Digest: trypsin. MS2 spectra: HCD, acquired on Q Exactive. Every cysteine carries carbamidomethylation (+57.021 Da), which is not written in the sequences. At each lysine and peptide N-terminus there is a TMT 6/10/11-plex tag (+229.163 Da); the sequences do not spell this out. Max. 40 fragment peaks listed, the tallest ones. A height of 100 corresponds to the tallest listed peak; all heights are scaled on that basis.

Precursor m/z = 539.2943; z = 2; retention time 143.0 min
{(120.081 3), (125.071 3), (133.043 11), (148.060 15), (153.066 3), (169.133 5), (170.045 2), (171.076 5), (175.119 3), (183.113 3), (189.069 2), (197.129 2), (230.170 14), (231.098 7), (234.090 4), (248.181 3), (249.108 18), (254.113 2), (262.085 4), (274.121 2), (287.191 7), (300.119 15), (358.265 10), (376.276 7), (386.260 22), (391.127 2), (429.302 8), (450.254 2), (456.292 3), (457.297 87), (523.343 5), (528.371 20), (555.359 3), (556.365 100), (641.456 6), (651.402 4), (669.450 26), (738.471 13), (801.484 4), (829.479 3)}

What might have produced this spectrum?
GVAVLCTE 0.99

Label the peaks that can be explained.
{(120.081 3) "?", (125.071 3) "?", (133.043 11) "imm(C(cam))", (148.060 15) "y1", (153.066 3) "?", (169.133 5) "?", (170.045 2) "?", (171.076 5) "?", (175.119 3) "?", (183.113 3) "?", (189.069 2) "?", (197.129 2) "?", (230.170 14) "intact tag", (231.098 7) "y2-H2O", (234.090 4) "int. CT-CO", (248.181 3) "?", (249.108 18) "y2", (254.113 2) "?", (262.085 4) "int. CT", (274.121 2) "int. LC", (287.191 7) "b1", (300.119 15) "?", (358.265 10) "a2", (376.276 7) "?", (386.260 22) "b2", (391.127 2) "y3-H2O", (429.302 8) "a3", (450.254 2) "?", (456.292 3) "?", (457.297 87) "b3", (523.343 5) "?", (528.371 20) "a4", (555.359 3) "?", (556.365 100) "b4", (641.456 6) "a5", (651.402 4) "?", (669.450 26) "b5", (738.471 13) "?", (801.484 4) "a6", (829.479 3) "b6"}